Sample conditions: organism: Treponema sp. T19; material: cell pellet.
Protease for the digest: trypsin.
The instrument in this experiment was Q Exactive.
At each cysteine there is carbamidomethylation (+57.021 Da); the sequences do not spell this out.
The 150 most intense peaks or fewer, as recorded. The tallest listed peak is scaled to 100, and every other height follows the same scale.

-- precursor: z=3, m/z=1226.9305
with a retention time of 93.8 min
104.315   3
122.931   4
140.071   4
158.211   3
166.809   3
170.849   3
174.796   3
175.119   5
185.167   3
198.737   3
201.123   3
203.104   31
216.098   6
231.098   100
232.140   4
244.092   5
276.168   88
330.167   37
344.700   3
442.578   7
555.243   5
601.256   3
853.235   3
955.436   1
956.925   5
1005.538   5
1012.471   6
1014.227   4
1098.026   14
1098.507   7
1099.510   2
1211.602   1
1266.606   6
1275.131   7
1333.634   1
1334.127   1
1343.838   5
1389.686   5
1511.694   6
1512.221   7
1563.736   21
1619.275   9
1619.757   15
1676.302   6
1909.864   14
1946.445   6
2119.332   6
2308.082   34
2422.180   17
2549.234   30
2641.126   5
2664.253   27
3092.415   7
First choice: TEVLSQDEIDQLLTAISSGDTEAEEFRPVNDTR
Probability: 0.90
Mods: none
Precursor mass error: +4.1 ppm
Backbone bonds with an ion: 11 of 32
Assignments: 175.119: y1, 201.123: int LS, 203.104: a2, 216.098: int SQ, 231.098: b2, 244.092: int QD, 276.168: y2, 330.167: b3, 955.436: y17^2, 1098.026: y20^2, 1266.606: y23-NH3^2, 1275.131: y23^2, 1333.634: y11, 1563.736: y13, 1909.864: y17, 2308.082: y21, 2549.234: y23, 2664.253: y24